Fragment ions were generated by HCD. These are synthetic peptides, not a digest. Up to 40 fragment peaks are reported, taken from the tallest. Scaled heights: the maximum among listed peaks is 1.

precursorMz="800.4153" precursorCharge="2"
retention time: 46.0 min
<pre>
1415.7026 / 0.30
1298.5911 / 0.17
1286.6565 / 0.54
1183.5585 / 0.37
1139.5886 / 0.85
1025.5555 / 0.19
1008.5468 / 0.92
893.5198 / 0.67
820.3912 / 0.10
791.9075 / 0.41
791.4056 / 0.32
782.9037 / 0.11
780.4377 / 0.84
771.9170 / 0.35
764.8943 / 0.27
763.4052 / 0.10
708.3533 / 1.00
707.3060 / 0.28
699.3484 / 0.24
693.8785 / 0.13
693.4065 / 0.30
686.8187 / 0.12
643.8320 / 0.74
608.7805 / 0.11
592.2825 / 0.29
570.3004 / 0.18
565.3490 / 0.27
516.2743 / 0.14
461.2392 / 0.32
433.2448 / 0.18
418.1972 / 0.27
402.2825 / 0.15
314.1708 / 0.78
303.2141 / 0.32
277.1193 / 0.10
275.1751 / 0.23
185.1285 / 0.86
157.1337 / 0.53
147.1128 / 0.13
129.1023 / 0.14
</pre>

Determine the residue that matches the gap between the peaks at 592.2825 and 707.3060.
The residue mass of aspartate (D) is 115.0269, which matches the gap of 115.0235.

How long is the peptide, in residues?
13 residues in total.

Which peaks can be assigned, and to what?
| m/z | ion |
|---|---|
| 147.11 | y1 |
| 303.21 | y2 |
| 402.28 | y3 |
| 565.35 | y4 |
| 693.41 | y5 |
| 780.44 | y6 |
| 893.52 | y7 |
| 1008.55 | y8 |
| 1139.59 | y9 |
| 570.30 | y9++ |
| 1286.66 | y10 |
| 643.83 | y10++ |
| 1415.70 | y11 |
| 708.35 | y11++ |
| 764.89 | y12++ |
| 185.13 | b2 |
| 314.17 | b3 |
| 461.24 | b4 |
| 592.28 | b5 |
| 707.31 | b6 |
| 820.39 | b7 |
| 129.10 | y1-H2O |
| 763.41 | y6-NH3 |
| 699.35 | y11-H2O++ |
| 157.13 | a2 |
| 433.24 | a4 |
| 791.41 | precursor-H2O++ |
| 791.91 | precursor-NH3++ |
| 277.12 | int EF |

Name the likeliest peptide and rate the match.
* ALEFMDLSQYVRK (0.99)

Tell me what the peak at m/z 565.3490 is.
For m/z 565.3490, the assignment is y4: the last 4 residues (YVRK), charge 1+.

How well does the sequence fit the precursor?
+2.1 ppm, based on a calculated m/z of 800.4136.